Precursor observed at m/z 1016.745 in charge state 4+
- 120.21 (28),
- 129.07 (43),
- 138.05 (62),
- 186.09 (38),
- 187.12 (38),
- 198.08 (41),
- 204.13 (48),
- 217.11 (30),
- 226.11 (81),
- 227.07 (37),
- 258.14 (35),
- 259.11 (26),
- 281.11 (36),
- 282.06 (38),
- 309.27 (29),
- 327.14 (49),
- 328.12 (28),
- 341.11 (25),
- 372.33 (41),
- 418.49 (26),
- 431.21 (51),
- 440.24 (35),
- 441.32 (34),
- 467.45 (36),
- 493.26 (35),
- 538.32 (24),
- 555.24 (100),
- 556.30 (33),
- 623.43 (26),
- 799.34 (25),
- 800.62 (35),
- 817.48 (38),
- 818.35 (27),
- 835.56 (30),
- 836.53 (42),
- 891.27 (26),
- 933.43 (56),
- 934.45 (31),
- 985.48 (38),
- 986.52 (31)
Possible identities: none found
Measured neutral mass: 4062.951 Da

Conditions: Species: Mus musculus. MS used: Orbitrap Fusion Lumos. MS2 resolution: low (0.5 m/z tolerance).